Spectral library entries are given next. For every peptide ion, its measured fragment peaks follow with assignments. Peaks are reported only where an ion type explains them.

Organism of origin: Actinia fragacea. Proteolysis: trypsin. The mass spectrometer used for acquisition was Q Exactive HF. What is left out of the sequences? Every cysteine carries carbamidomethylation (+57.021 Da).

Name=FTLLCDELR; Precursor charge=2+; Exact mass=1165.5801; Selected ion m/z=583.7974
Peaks
120.0804;76 Imm-F
133.0424;3 Imm-C(cam)
158.0910;2 y1-NH3
175.1180;17 y1
187.1430;17 internal-TL-CO
197.1273;2 internal-TL-H2O
199.1793;15 internal-LL-CO
215.1380;12 internal-TL
221.1272;49 a2
227.1741;5 internal-LL
231.1117;42 b2-H2O
245.0751;2 internal-DE
249.1219;27 b2
271.1751;3 y2-NH3
274.1199;2 internal-LC
276.0630;4 internal-CD
288.2014;22 y2
328.2223;1 internal-TLL
344.1949;33 b3-H2O
346.6534;2 y5++
362.2044;4 b3
387.2052;1 internal-LLC
389.1455;2 internal-LCD
399.2330;2 y3-H2O
403.1939;4 y6++
405.1054;7 internal-CDE
417.2431;23 y3
459.7343;1 y7++
515.2434;2 y4-NH3
518.1884;5 internal-LCDE
532.2690;17 y4
674.2873;2 y5-H2O
675.2733;5 y5-NH3
692.2984;100 y5
787.3751;1 y6-H2O
788.3539;3 y6-NH3
805.3820;90 y6
901.4429;1 y7-NH3
918.4655;85 y7
1001.4980;3 y8-H2O
1019.5121;26 y8
Probability correct: 99%

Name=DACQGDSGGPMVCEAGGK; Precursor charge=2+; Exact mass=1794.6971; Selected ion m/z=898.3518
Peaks
101.0710;8 Imm-Q
129.1018;12 y1-H2O
133.0425;78 Imm-C(cam)
147.1121;7 y1
159.0757;9 a2
186.0870;7 internal-QG
187.0704;26 b2
204.1335;14 y2
232.0740;6 internal-AC
261.1545;44 y3
262.0847;3 internal-CE-CO
272.0679;5 internal-CE-H2O
289.0951;47 internal-CQ
290.0787;4 internal-CE
301.1129;7 internal-QGD
319.1056;8 a3
329.0900;7 b3-H2O
332.1913;38 y4
346.1161;10 internal-CQG
347.1004;50 b3
361.1167;5 internal-CEA
443.2227;8 y5-H2O
461.1434;22 internal-CQGD
461.2332;21 y5
474.7130;4 y9++
475.1586;9 b4
515.1491;5 b5-NH3
532.1776;11 b5
617.2382;4 internal-PMVCE
621.2628;100 y6
647.2062;6 b6
716.2967;9 y15-H2O++
720.3312;35 y7
725.3074;7 y15++
796.8088;9 y16-NH3++
805.3198;4 y16++
830.2699;4 b9-H2O
848.2751;4 b9
851.3672;4 y8
948.4226;53 y9
1005.4454;28 y10
1044.4578;4 y11-H2O
1062.4669;46 y11
1076.3748;4 b11
1149.4966;48 y12
1158.4131;4 b12-NH3
1175.4430;4 b12
1264.5254;23 y13
1321.5448;72 y14
1432.5752;15 y15-NH3
Probability correct: 99%

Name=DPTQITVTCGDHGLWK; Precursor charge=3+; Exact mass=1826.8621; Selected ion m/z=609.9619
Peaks
101.0709;41 Imm-Q
110.0712;75 Imm-H
129.1019;100 y1-H2O
130.0857;62 y1-NH3
133.0424;26 Imm-C(cam)
147.1121;80 y1
159.0909;58 Imm-W
185.0912;94 a2
195.0755;19 b2-H2O
213.0860;43 b2
296.1223;31 b3-H2O
314.1327;36 b3
327.1652;17 internal-PTQ
333.1906;43 y2
442.1923;29 b4
503.2951;26 y4
537.2410;35 y9++
637.2990;31 y11++
640.3538;36 y5
693.8390;14 y12++
694.3412;15 y12++ isotope
749.3565;16 y13-NH3++
812.4000;36 y7
972.4285;42 y8
1073.4775;61 b10
1172.5403;15 y10
1173.5463;18 y10 isotope
1273.5873;22 y11
Probability correct: 99%

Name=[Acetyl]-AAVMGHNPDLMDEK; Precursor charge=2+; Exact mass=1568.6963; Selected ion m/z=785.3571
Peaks
102.0549;22 Imm-E
104.0526;19 Imm-M
110.0710;94 Imm-H
129.1017;60 y1-H2O
130.0857;22 y1-NH3
147.1119;55 y1
185.0910;70 b2
256.1640;49 a3
258.1430;69 y2-H2O
276.1538;40 y2
284.1592;100 b3
288.1331;77 internal-VMG
391.1787;23 y3
522.2186;19 y4
578.2541;17 y10++
609.2758;22 b6
635.3006;19 y5
643.7745;20 y11++
693.3062;15 y12++
723.3204;56 b7
847.3810;74 y7
935.3987;22 b9
961.4278;48 y8
1048.4756;18 b10
1155.5029;45 y10
1286.5472;45 y11
Probability correct: 99%